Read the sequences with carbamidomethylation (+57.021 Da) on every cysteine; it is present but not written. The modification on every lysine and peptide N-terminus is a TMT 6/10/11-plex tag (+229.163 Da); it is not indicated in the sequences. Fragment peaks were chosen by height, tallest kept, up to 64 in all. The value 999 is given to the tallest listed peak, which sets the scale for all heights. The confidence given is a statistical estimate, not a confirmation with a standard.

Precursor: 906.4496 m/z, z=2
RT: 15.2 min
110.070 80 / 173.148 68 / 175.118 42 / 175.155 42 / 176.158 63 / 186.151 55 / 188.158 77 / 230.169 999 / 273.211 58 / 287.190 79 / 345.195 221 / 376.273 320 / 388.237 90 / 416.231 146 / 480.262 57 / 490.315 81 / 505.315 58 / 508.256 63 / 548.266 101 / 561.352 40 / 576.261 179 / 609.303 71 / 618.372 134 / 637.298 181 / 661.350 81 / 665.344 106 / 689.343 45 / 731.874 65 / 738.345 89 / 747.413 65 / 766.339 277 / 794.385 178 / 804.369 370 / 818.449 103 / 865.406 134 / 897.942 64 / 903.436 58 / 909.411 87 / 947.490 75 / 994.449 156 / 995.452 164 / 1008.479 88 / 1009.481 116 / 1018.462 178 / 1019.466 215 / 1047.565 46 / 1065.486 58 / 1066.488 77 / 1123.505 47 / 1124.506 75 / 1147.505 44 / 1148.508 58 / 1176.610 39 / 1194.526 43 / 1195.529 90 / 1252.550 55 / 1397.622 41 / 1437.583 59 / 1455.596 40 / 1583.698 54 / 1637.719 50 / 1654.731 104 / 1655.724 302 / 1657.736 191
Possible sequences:
- DYEEVEAEGANK, 0.99
Theoretical neutral mass: 1810.8991 Da | Error: -8.0 ppm | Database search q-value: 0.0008 | Neutral mass: 1810.885 Da | Specificity: one end was not made by the enzyme
Labelled peaks:
376.27 → y1+
490.32 → y2+
561.35 → y3+
618.37 → y4+
747.41 → y5+
818.45 → y6+
947.49 → y7+
345.20 → b1+
508.26 → b2+
637.30 → b3+
766.34 → b4+
865.41 → b5+
994.45 → b6+
1065.49 → b7+
1194.53 → b8+
480.26 → a2+
609.30 → a3+
738.35 → a4+
897.94 → prec-NH3++
230.17 → intact tag
995.45 → b6+ iso1
1066.49 → b7+ iso1

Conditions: Protein digestion was performed with trypsin. Fragment ions were generated by HCD.